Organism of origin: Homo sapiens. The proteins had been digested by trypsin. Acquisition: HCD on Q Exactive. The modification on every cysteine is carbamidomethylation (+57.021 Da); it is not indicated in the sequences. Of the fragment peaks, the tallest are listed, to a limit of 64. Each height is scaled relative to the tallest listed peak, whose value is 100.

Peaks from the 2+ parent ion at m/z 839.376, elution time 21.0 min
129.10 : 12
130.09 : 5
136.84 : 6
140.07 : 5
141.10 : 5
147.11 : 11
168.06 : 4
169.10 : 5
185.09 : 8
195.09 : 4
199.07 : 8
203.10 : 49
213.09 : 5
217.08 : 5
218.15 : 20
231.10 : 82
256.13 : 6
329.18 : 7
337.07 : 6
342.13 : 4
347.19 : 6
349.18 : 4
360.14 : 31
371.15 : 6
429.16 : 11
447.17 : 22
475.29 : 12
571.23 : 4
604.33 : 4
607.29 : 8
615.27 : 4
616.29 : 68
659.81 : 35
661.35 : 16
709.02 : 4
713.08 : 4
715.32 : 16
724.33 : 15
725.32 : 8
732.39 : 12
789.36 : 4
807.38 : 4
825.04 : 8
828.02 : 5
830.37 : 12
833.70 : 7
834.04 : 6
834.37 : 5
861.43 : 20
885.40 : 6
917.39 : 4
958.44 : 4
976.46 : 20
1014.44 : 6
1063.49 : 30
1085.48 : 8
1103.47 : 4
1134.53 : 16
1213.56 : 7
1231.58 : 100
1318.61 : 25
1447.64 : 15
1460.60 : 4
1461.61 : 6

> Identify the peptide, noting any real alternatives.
{"TEESPASDEAGEKEAK": "99%"}

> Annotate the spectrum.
{"y1": 147.11, "y2": 218.15, "y3": 347.19, "y4": 475.29, "y5": 604.33, "y6": 661.35, "y7": 732.39, "y8": 861.43, "y9": 976.46, "y10": 1063.49, "y11": 1134.53, "y12": 1231.58, "y12^2": 616.29, "y13": 1318.61, "y13^2": 659.81, "y14": 1447.64, "y14^2": 724.33, "b2": 231.10, "b3": 360.14, "b4": 447.17, "b6": 615.27, "b14": 1460.60, "y1-H2O": 129.10, "y1-NH3": 130.09, "y3-H2O": 329.18, "y9-H2O": 958.44, "y12-H2O": 1213.56, "y12-H2O^2": 607.29, "y14-H2O^2": 715.32, "b2-H2O": 213.09, "b3-H2O": 342.13, "b4-H2O": 429.16, "a2": 203.10, "parent-H2O^2": 830.37, "int. PA-CO": 141.10, "int. PA": 169.10, "int. SP": 185.09, "int. ES-H2O": 199.07, "int. ES": 217.08, "int. SPA": 256.13, "int. PASD": 371.15, "int. PASDEA": 571.23, "b14 M+1": 1461.61}

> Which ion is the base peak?
Peak m/z 1231.58 -> y12: the last 12 residues (PASDEAGEKEAK), charge 1+.

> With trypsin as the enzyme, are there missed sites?
It contains 1, located after K13.

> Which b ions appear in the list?
b2, b3, b4, b6 and b14.